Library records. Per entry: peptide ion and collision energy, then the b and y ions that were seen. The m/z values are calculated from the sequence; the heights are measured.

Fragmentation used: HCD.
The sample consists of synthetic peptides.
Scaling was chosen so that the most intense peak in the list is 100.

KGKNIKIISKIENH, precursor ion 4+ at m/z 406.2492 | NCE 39
156.077 100 y1
186.124 26 b2
214.119 1 y5+++
243.129 5 y6+++
256.627 2 y4++
270.120 36 y2
271.176 1 b5++
299.208 2 b8+++
314.219 6 b3
320.674 4 y5++
335.224 1 b6++
364.190 6 y6++
391.766 2 b7++
399.162 26 y3
420.732 3 y7++
428.262 2 b4
448.308 1 b8++
477.274 1 y8++
491.824 1 b9++
512.246 18 y4
541.346 10 b5
640.341 4 y5
669.441 3 b6
727.373 10 y6
782.525 2 b7
840.457 4 y7
953.541 1 y8

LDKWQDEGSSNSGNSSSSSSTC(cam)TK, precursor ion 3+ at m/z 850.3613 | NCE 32
147.113 9 y1
229.118 7 b2
248.160 12 y2
357.213 15 b3
408.191 33 y3
509.239 29 y4
543.293 28 b4
596.271 45 y5
671.351 17 b5
683.303 51 y6
770.335 72 y7
786.378 19 b6
857.367 100 y8
915.421 14 b7
944.399 85 y9
972.442 10 b8
1031.431 67 y10
1059.474 7 b9
1145.474 22 y11
1202.495 34 y12
1260.549 9 b11
1289.527 13 y13

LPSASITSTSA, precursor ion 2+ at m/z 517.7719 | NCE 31
177.087 100 y2
211.144 20 b2
369.213 12 b4
456.245 28 b5
569.329 21 b6
670.377 13 b7
858.457 17 b9

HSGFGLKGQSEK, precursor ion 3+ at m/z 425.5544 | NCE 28
147.113 40 y1
225.098 24 b2
276.155 4 y2
338.685 34 y6++
363.187 14 y3
395.227 7 y7++
423.738 8 y8++
429.188 10 b4
456.738 6 b9++
486.210 42 b5
491.246 10 y4
497.272 7 y9++
500.254 10 b10++
525.783 32 y10++
548.267 100 y5
564.775 22 b11++
569.299 89 y11++
599.294 53 b6
676.362 30 y6
727.389 5 b7
789.446 3 y7
846.468 6 y8